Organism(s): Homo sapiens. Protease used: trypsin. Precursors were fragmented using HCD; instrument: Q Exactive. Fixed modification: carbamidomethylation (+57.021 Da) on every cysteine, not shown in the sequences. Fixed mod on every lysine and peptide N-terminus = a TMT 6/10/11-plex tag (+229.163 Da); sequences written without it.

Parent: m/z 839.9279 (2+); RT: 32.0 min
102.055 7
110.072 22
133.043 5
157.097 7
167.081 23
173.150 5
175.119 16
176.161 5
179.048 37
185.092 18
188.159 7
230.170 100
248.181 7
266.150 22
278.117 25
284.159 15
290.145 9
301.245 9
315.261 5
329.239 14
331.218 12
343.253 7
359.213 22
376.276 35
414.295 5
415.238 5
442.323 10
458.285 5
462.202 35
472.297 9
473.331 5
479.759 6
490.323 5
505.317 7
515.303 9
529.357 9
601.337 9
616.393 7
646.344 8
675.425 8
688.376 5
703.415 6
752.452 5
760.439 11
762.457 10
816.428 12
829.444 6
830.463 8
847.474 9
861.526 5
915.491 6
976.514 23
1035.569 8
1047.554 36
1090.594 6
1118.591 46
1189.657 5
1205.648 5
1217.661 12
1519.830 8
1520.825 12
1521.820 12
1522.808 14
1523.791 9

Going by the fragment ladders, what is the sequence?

A precursor at m/z 839.9279 with charge 2+ means a neutral mass of 1677.841 Da.

y series from the C-terminal end, starting value H2O + H+ (19.018):
y1 179.048: +160.030 = C(+57.02)
y2 278.117: +99.069 = V
y4 462.202: +184.085 = a mass that would fit P + S
Delta mass, final y ion to intact peptide (MH+): 1216.65 = an open gap

For the b series, read from the N-terminus and start from a proton (1.007):
b1 329.239: +328.232 = V with the terminal +229.16
b2 442.323: +113.084 = L/I
b3 529.357: +87.034 = S
b4 616.393: +87.036 = S
b5 703.415: +87.022 = S
b6 760.439: +57.024 = G
b7 847.474: +87.035 = S
b8 976.514: +129.040 = E
b9 1047.554: +71.040 = A
b10 1118.591: +71.037 = A
b11 1217.661: +99.070 = V

So far the sequence reads VLSSSGSEAAV[184.085]VC, with masses in place of the unread parts. Any L could be I.

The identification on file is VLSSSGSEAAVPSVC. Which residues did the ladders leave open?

PS weighs 184.085, for the gap of 184.085.
Peptide mass: 1677.845 Da (calculated).

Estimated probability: 99%
Annotated peaks:
cleaved tag	230.170
b10	1118.591
y1	179.048
b9	1047.554
y4	462.202
y2	278.117
b8	976.514
int VPS-H2O	266.150
int VPS	284.159
b1	329.239
b11	1217.661
b6	760.439
b2	442.323
b7	847.474
b3	529.357
a1	301.245
a5	675.425
b4	616.393
imm(E)	102.055
b5	703.415
a10	1090.594
imm(C(cam))	133.043
a11	1189.657